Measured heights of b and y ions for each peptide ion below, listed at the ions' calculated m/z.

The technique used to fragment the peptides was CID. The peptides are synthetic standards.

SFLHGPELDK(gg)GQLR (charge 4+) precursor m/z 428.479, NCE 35
235.108 8 b2
288.203 2 y2
358.214 8 y5^2
384.687 2 b7^2
390.547 1 y9^3
409.554 5 y10^3
416.262 5 y3
455.241 6 y11^3
472.270 4 y7^2
473.283 6 y4
475.237 1 b12^3
485.251 1 b4
492.935 100 y12^3
498.743 3 b9^2
536.791 2 y8^2
542.272 10 b5
613.828 5 y10^2
682.357 1 y11^2

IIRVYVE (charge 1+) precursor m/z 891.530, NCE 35
383.277 18 b3
410.192 1 y3
482.345 6 b4
645.408 28 b5
665.362 8 y5
744.477 100 b6
778.446 3 y6

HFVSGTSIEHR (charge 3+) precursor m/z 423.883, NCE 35
156.593 11 y2^2
175.119 16 y1
221.114 6 y3^2
277.656 21 y4^2
285.135 24 b2
312.178 55 y2
315.156 5 b6^2
321.172 41 y5^2
358.672 2 b7^2
371.696 9 y6^2
384.203 7 b3
400.206 8 y7^2
415.214 25 b8^2
441.220 100 y3
443.723 9 y8^2
471.235 4 b4
479.735 3 b9^2
493.257 44 y9^2
528.257 17 b5
548.265 10 b10^2
554.305 40 y4
566.791 36 y10^2
629.304 16 b6
641.337 25 y5
716.336 30 b7
799.406 2 y7
829.420 4 b8
886.438 4 y8
958.463 3 b9

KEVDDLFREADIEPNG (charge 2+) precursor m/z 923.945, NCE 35
287.135 29 y3
416.178 19 y4
472.240 16 b4
502.264 3 b8^2
529.262 13 y5
574.273 10 y10^2
587.267 13 b5
630.815 19 y11^2
644.289 6 y6
659.817 52 b11^2
700.351 6 b6
715.326 13 y7
716.359 19 b12^2
780.881 45 b13^2
795.376 6 y14^2
829.407 26 b14^2
847.420 19 b7
859.897 13 y15^2
886.429 23 b15^2
1000.469 6 y9
1003.521 3 b8
1132.563 6 b9
1147.538 10 y10
1203.600 19 b10
1260.622 19 y11
1318.627 42 b11
1375.649 19 y12
1431.711 58 b12
1560.754 100 b13

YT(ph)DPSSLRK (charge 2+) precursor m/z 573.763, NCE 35
295.685 1 y5^2
303.214 2 y2
344.211 20 y6^2
345.085 14 b2
401.725 16 y7^2
416.298 2 y3
460.112 31 b3
492.232 2 y8^2
500.710 2 b8^2
503.330 5 y4
557.164 4 b4
590.362 1 y5
644.196 1 b5
687.415 100 y6
731.228 1 b6
802.442 13 y7
844.312 1 b7
1000.414 4 b8

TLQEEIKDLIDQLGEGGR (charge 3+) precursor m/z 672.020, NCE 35
215.139 7 b2
289.162 7 y3
294.659 2 y6^2
343.198 10 b3
358.688 5 y7^2
416.201 26 y8^2
418.204 7 y4
421.735 23 b7^2
472.240 7 b4
472.743 28 y9^2
475.226 69 y5
479.248 8 b8^2
529.285 7 y10^2
535.790 26 b9^2
586.799 13 y11^2
588.310 66 y6
592.332 57 b10^2
601.283 75 b5
649.846 46 b11^2
650.846 52 y12^2
707.388 26 y13^2
713.875 34 b12^2
714.367 43 b6
716.369 11 y7
770.417 79 b13^2
771.910 39 y14^2
798.928 10 b14^2
831.396 100 y8
836.431 38 y15^2
842.462 15 b7
863.449 16 b15^2
891.960 28 b16^2
900.460 85 y16^2
920.470 8 b17^2
944.480 18 y9
957.489 18 b8
1057.564 2 y10
1070.573 38 b9
1183.657 25 b10
1298.684 2 b11

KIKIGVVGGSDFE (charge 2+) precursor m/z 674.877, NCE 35
242.186 8 b2
295.129 26 y2
370.281 11 b3
398.276 6 b8^2
410.156 3 y3
426.787 2 b9^2
470.303 4 b10^2
483.365 11 b4
497.188 8 y4
527.816 100 b11^2
540.387 5 b5
554.209 7 y5
601.351 95 b12^2
610.830 28 y12^2
611.231 35 y6
639.455 47 b6
710.299 35 y7
738.524 53 b7
795.545 11 b8
809.368 3 y8
852.567 9 b9
866.389 13 y9
939.599 10 b10
979.473 22 y10
1054.625 53 b11
1107.568 31 y11
1201.694 14 b12
1220.652 23 y12

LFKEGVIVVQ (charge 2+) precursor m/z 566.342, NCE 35
246.145 57 y2
261.160 14 b2
345.213 29 y3
443.773 14 b8^2
458.297 57 y4
493.308 21 b9^2
509.800 14 y9^2
518.297 7 b4
557.366 50 y5
674.387 57 b6
743.430 21 y7
787.471 64 b7
871.525 43 y8
886.540 93 b8
985.608 100 b9

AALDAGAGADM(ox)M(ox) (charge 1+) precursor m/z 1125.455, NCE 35
428.116 12 y3
442.230 4 b5
499.153 13 y4
556.174 72 y5
570.288 5 b7
627.310 36 b8
684.233 100 y7
698.347 38 b9
813.374 59 b10
960.409 43 b11
983.381 73 y10
1054.418 2 y11

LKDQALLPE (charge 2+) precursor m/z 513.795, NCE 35
242.186 4 b2
243.140 4 b4^2
245.113 2 y2
357.213 1 b3
358.197 100 y3
391.742 2 b7^2
440.269 7 b8^2
457.253 8 y8^2
471.281 11 y4
485.272 8 b4
542.318 2 y5
556.309 10 b5
669.393 100 b6
670.377 27 y6
782.477 3 b7
785.404 6 y7

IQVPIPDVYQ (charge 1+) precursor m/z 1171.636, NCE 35
409.208 1 y3
438.271 1 b4
551.355 5 b5
621.288 67 y5
734.372 1 y6
763.435 3 b7
831.425 100 y7
862.503 22 b8
930.493 22 y8
1025.567 21 b9

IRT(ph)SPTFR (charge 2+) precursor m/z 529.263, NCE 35
175.119 11 y1
270.192 17 b2
322.187 6 y2
423.235 7 y3
451.206 30 b3
472.721 18 y7^2
520.288 100 y4
607.320 96 y5
635.291 3 b5
736.339 3 b6
788.334 3 y6
883.407 9 b7

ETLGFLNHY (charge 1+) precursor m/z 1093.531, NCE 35
319.140 9 y2
401.203 1 b4
433.183 24 y3
546.267 16 y4
548.271 3 b5
661.356 3 b6
693.336 11 y5
750.357 36 y6
775.398 8 b7
863.441 31 y7
912.457 100 b8
964.489 18 y8

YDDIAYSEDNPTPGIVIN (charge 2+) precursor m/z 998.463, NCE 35
345.213 7 y3
394.124 9 b3
458.297 1 y4
507.209 12 b4
515.319 2 y5
578.246 21 b5
612.372 63 y6
713.419 13 y7
741.309 83 b6
810.472 51 y8
828.341 23 b7
924.515 26 y9
957.384 25 b8
1039.542 17 y10
1072.411 27 b9
1168.584 36 y11
1186.453 43 b10
1255.616 100 y12
1283.506 4 b11
1384.554 93 b12
1418.680 31 y13
1481.607 2 b13
1489.717 22 y14
1538.628 2 b14
1651.712 37 b15
1750.781 22 b16